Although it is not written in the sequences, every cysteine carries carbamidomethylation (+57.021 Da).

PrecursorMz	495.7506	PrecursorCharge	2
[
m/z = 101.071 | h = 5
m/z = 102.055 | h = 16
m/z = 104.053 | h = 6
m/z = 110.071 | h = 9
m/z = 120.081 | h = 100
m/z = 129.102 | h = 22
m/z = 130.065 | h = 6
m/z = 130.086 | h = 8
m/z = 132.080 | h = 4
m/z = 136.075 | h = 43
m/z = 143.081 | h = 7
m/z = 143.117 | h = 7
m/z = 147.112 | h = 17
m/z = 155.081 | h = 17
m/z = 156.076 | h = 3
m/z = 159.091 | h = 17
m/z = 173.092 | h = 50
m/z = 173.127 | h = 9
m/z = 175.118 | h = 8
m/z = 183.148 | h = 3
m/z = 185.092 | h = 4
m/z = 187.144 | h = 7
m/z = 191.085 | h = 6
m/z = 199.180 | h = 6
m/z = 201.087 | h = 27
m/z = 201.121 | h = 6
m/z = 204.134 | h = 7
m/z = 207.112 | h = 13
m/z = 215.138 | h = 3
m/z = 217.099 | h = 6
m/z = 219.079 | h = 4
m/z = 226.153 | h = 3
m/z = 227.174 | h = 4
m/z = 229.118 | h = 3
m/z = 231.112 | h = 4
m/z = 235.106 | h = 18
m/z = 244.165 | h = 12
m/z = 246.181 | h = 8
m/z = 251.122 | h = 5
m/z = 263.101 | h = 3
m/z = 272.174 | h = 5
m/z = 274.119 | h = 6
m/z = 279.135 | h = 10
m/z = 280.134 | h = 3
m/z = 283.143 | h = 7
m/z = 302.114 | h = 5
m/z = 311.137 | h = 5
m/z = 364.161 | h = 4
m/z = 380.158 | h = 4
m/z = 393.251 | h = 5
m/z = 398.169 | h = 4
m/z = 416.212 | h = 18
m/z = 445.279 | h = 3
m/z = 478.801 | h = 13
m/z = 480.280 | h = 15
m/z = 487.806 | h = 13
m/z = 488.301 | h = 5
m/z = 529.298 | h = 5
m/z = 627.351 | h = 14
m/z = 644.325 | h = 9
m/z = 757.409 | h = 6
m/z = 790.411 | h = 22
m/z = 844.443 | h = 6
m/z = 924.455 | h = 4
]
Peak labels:
m/z 147.112: y1 +K
m/z 246.181: y2 +V
m/z 393.251: y3 +F
m/z 480.280: y4 +S
m/z 627.351: y5 +F
m/z 790.411: y6 +Y
m/z 201.087: b2 +AE
m/z 129.102: y1-H2O
m/z 130.086: y1-NH3
m/z 173.092: a2
m/z 207.112: FS-CO internal
m/z 217.099: FS-H2O internal
m/z 235.106: FS internal
m/z 283.143: YF-CO internal
m/z 311.137: YF internal
m/z 380.158: YFS-H2O internal
m/z 398.169: YFS internal
m/z 102.055: immonium E
m/z 120.081: immonium F
m/z 136.075: immonium Y
Suggested sequence: AEYFSFVK
Confidence: very high, 99%
Alternative assignments: none
Formula: C49H67N9O13; Calculated mass: 989.4858 Da; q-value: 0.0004; Measured neutral mass: 989.487 Da; Order not shown by the fragments: A1-E2

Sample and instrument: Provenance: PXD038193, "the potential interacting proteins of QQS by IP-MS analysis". Species: Arabidopsis thaliana. Experimental condition: material: anthers; time: flower stage 12-15; genotype: wild type; extract: anti-FLAG immunoprecipitation. Digestion protease: trypsin. Recorded with HCD fragmentation (instrument: LTQ).